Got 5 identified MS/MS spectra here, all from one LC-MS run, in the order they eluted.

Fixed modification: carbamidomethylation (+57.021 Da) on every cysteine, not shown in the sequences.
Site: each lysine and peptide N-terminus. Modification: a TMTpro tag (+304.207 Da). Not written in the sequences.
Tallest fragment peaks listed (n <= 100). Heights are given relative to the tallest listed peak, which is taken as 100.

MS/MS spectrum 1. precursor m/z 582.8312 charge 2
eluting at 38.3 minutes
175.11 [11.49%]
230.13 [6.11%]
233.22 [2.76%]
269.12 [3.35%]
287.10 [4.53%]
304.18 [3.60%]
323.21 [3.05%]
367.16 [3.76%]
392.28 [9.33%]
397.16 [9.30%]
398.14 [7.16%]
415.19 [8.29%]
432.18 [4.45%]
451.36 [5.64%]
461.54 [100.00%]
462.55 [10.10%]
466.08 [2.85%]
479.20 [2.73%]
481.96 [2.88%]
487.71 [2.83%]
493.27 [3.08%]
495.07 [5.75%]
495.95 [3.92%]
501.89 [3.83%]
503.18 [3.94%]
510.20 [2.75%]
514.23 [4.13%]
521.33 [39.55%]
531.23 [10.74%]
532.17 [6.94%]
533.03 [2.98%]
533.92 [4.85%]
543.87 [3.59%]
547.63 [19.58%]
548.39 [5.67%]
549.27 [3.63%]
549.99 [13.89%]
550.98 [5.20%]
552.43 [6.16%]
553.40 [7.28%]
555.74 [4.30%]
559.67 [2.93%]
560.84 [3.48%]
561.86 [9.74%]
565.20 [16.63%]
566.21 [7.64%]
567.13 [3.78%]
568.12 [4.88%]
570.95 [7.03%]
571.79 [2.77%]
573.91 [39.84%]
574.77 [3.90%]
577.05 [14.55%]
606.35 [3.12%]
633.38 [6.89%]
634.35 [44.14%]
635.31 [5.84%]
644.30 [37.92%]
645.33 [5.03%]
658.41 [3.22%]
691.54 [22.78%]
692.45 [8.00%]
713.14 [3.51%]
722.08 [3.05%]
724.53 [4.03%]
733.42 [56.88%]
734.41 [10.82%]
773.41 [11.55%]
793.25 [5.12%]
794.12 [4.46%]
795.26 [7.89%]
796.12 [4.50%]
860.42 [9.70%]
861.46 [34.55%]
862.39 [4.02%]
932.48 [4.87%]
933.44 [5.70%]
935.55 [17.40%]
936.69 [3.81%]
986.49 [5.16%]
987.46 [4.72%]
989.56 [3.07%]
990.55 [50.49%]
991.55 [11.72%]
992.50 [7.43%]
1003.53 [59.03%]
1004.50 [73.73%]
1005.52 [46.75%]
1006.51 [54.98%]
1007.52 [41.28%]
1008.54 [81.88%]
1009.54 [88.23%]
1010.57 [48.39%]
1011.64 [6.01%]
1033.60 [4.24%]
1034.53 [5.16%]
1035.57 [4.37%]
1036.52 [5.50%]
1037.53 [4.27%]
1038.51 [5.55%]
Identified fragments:
* 733.42 = b4
* 990.55 = b6
* 634.35 = b3
* 573.91 = parent-H2O 2+
* 521.33 = b2
* 644.30 = y5
* 861.46 = b5
* 991.55 = b6 M+1
* 773.41 = y6
* 175.11 = y1
* 734.41 = b4 M+1
* 531.23 = y4
* 392.28 = b1
* 415.19 = y3-NH3
* 635.31 = b3 M+1
* 645.33 = y5 M+1
* 287.10 = y2-NH3
* 432.18 = y3
* 514.23 = y4-NH3
* 862.39 = b5 M+1
* 503.18 = b2-H2O
* 304.18 = y2
* 606.35 = a3
* 493.27 = a2
Rank 1: SEIVQER, almost certain, 99%
Calculated monoisotopic mass: 1163.6471 Da | Neutral mass: 1163.648 Da

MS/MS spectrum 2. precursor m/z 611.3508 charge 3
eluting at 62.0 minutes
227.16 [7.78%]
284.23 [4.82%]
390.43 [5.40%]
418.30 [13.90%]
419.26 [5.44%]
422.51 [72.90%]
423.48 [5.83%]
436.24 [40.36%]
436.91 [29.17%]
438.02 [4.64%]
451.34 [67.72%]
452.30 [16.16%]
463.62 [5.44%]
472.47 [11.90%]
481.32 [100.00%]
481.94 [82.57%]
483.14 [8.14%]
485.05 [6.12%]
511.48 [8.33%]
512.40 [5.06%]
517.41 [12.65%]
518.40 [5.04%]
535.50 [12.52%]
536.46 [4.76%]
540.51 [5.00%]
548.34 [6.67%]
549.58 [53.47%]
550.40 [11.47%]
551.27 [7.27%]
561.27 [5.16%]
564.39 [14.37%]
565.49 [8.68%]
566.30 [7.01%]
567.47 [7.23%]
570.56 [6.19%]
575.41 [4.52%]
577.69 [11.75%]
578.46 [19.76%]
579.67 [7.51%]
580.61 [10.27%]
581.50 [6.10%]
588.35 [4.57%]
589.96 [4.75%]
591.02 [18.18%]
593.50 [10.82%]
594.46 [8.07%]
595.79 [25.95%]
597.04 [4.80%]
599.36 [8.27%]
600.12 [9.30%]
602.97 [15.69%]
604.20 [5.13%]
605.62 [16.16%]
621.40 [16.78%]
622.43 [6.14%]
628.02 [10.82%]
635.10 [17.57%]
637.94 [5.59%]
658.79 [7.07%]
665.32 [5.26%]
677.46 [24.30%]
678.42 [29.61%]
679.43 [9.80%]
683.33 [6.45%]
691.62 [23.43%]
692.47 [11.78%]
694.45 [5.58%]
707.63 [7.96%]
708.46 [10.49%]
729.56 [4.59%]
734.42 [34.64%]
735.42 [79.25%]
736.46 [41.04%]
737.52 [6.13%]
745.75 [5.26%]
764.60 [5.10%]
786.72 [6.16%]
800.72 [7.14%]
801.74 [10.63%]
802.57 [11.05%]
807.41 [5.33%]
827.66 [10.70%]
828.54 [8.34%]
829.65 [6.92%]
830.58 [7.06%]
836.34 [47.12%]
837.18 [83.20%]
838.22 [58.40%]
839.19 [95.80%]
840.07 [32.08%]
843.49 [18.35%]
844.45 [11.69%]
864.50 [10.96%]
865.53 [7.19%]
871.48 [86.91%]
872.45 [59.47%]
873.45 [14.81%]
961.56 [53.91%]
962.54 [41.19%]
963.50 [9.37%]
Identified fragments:
* 481.32 = y7 2+
* 871.48 = b5
* 735.42 = y5
* 451.34 = y1
* 872.45 = b5 M+1
* 961.56 = y7
* 549.58 = b7 2+ or y8 2+
* 962.54 = y7 M+1
* 736.46 = y5 M+1
* 436.24 = b5 2+
* 734.42 = b4
* 678.42 = y4
* 677.46 = b3
* 691.62 = b11 2+
* 578.46 = y9 2+
* 843.49 = a5
* 635.10 = b10 2+
* 621.40 = y3
* 452.30 = y1 M+1
* 605.62 = parent-H2O 3+
* 564.39 = y2
* 418.30 = b1
* 517.41 = b2
* 472.47 = y7-H2O 2+ or y11 3+
* 864.50 = y6
* 679.43 = y4 M+1
* 865.53 = y6 M+1
* 622.43 = y3 M+1
* 419.26 = b1 M+1
* 518.40 = b2 M+1
Rank 1: IVCGHPEGGGLK, almost certain, 99%
Calculated monoisotopic mass: 1831.0271 Da | Neutral mass: 1831.031 Da

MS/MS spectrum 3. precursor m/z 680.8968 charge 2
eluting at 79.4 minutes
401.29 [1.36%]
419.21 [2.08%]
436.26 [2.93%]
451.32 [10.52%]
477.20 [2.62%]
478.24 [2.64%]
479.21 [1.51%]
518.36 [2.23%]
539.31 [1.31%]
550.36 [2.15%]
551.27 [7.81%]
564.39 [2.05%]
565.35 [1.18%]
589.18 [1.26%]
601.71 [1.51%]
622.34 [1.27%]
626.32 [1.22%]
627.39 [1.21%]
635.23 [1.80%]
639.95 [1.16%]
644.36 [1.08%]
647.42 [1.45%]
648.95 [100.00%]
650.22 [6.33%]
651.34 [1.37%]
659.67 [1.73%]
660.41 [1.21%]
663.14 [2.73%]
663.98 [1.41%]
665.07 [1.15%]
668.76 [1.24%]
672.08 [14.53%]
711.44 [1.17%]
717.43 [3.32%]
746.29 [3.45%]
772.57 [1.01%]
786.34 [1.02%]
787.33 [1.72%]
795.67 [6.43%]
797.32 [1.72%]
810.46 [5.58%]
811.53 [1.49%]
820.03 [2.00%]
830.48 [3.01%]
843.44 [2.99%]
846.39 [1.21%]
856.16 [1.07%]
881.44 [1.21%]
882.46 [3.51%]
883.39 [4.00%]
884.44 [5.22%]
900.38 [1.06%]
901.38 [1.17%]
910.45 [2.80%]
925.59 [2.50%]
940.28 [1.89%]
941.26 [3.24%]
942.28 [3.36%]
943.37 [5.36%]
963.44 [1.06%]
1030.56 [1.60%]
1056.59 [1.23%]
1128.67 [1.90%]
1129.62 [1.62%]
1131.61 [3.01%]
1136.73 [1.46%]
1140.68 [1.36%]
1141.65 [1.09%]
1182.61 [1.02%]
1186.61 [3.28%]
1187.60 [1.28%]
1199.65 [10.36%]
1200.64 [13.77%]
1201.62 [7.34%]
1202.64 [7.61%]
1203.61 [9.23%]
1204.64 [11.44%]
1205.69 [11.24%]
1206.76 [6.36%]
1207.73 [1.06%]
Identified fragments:
* 672.08 = parent-H2O 2+
* 943.37 = b6
* 717.43 = b4
* 1186.61 = b8
* 830.48 = b5
* 843.44 = y7
* 518.36 = b2
* 419.21 = b1
* 1187.60 = b8 M+1
Rank 1: NVAQLINER, highly likely, 90%
Calculated monoisotopic mass: 1359.7795 Da | Neutral mass: 1359.779 Da

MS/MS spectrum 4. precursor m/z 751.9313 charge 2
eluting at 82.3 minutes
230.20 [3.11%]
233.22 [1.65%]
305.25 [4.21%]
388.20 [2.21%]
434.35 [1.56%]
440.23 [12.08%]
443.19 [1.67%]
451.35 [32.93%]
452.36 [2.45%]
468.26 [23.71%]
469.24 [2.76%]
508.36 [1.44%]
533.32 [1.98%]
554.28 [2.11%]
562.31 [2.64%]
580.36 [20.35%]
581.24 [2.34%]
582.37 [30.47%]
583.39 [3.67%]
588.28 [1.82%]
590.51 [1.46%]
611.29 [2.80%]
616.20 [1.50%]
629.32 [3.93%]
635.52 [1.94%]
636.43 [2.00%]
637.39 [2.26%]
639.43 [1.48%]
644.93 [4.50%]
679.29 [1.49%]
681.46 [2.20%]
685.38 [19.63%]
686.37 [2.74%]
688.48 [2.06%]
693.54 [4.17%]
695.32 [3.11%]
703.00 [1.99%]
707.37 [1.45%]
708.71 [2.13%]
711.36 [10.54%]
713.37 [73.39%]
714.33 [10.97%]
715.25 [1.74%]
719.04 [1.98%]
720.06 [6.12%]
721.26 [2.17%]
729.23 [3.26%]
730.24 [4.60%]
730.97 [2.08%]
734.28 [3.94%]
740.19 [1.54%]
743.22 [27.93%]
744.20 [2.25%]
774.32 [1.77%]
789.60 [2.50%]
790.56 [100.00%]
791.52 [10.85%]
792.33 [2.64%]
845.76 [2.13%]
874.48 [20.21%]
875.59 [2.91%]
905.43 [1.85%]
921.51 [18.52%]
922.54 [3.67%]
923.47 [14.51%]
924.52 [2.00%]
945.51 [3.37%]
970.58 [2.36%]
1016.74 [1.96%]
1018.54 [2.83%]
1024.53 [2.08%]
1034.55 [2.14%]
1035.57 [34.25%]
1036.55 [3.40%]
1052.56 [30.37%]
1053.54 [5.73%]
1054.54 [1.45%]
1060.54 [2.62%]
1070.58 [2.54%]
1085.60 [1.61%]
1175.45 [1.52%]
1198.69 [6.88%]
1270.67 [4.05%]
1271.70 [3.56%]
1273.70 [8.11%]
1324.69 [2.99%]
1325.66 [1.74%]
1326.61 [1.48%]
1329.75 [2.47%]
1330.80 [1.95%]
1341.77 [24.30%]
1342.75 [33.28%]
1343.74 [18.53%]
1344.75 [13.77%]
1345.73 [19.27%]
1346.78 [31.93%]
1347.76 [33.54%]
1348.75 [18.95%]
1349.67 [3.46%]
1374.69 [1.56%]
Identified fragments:
* 790.56 = y4
* 713.37 = b3
* 1035.57 = y6
* 451.35 = y1
* 582.37 = b2
* 1052.56 = b6
* 743.22 = parent-H2O 2+
* 468.26 = b1
* 580.36 = y2
* 685.38 = a3
* 921.51 = y5
* 923.47 = b5
* 440.23 = a1
* 714.33 = b3 M+1
* 791.52 = y4 M+1
* 1053.54 = b6 M+1
* 693.54 = y3
* 922.54 = y5 M+1
* 583.39 = b2 M+1
* 1036.55 = y6 M+1
* 695.32 = b3-H2O
* 1018.54 = y6-NH3
* 469.24 = b1 M+1
* 562.31 = y2-H2O
* 452.36 = y1 M+1
* 581.24 = y2 M+1
* 1034.55 = b6-H2O
* 554.28 = a2
* 1024.53 = a6
* 924.52 = b5 M+1
Rank 1: YNMPLEK, almost certain, 99%
Calculated monoisotopic mass: 1501.8460 Da | Neutral mass: 1501.848 Da

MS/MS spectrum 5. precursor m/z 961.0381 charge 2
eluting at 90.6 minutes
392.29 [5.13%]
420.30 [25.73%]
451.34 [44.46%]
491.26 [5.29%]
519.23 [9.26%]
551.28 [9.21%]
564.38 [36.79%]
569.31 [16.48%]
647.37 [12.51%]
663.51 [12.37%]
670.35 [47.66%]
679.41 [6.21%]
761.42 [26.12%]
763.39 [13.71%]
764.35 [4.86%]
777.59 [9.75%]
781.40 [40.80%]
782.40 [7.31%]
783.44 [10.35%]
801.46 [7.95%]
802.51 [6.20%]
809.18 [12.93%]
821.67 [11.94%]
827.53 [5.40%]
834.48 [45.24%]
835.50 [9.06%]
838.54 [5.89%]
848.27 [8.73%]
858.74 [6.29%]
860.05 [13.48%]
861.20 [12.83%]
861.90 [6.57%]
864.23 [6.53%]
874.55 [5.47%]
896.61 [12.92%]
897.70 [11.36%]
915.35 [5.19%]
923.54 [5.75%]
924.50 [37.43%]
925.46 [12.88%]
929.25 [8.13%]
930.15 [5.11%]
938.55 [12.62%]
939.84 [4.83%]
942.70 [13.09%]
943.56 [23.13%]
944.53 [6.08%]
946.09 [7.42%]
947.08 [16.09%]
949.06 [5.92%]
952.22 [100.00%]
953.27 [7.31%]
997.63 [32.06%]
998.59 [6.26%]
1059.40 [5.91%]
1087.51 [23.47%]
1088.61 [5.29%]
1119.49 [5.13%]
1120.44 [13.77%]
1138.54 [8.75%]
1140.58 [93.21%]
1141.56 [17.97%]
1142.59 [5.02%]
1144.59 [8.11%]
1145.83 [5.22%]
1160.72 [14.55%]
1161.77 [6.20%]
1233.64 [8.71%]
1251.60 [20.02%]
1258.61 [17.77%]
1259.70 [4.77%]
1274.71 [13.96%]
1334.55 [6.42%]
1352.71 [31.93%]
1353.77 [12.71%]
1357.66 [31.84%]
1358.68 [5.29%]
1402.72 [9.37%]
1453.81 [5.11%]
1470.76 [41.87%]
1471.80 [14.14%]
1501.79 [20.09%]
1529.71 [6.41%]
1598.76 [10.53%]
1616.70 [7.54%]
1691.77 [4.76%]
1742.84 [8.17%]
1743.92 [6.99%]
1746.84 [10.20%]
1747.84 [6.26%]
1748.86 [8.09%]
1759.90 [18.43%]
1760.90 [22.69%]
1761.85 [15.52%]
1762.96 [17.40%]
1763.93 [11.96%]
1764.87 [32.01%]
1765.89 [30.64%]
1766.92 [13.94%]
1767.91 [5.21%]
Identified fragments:
* 952.22 = parent-H2O 2+
* 834.48 = y5
* 451.34 = y1
* 1470.76 = b10
* 924.50 = b5
* 564.38 = y2
* 997.63 = y6
* 1357.66 = b9
* 761.42 = b4
* 420.30 = b1
* 1087.51 = b6
* 1501.79 = y10
* 1258.61 = b8
* 1160.72 = y7
* 1471.80 = b10 M+1
* 1274.71 = y8
* 925.46 = b5 M+1
* 647.37 = b3
* 663.51 = y3
* 777.59 = y4
* 1402.72 = y9
* 519.23 = b2
* 835.50 = y5 M+1
* 1144.59 = b7
* 998.59 = y6 M+1
* 1161.77 = y7 M+1
* 491.26 = a2
* 1088.61 = b6 M+1
* 1358.68 = b9 M+1
* 392.29 = a1
* 1453.81 = b10-NH3
* 1259.70 = b8 M+1
Rank 1: DVQNYYGNVLK, almost certain, 99%
Calculated monoisotopic mass: 1920.0602 Da | Neutral mass: 1920.062 Da

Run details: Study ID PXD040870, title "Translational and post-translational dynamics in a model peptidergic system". Source species: Rattus norvegicus. The digest was prepared with trypsin. Spectra were recorded on Orbitrap Fusion Lumos using CID fragmentation. Fragment tolerance: 0.5 m/z.